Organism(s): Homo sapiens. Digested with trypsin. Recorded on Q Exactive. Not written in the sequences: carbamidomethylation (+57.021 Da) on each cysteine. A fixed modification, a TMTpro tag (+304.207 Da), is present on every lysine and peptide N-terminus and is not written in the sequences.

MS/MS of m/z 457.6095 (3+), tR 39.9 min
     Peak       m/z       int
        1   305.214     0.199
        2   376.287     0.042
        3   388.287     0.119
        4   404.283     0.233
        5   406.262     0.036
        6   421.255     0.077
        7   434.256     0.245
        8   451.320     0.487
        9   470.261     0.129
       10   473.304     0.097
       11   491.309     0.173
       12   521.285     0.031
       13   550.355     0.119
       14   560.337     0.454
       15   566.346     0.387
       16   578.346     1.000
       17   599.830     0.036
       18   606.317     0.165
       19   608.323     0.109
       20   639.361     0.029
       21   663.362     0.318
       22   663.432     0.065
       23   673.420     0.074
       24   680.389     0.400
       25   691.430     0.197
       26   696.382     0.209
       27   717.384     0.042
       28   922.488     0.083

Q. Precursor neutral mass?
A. Evaluating 3 × (m/z − 1.00728) gives 1369.807 Da.

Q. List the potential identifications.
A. {"VSSINDK": "99%"}

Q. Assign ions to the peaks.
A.
451.32 → y1 +K
566.35 → y2 +D
680.39 → y3 +N
404.28 → b1 +V
578.35 → b3 +SS
691.43 → b4 +I
663.36 → y3-NH3
473.30 → b2-H2O
560.34 → b3-H2O
673.42 → b4-H2O
376.29 → a1
550.36 → a3
663.43 → a4
305.21 → tag ion

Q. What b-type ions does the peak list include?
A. b1, b3 and b4.

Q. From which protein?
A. Unconventional myosin-Ic (MYO1C, O00159), residues 275 to 281.

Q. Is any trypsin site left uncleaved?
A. It has none.

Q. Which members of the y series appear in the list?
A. y1, y2 and y3.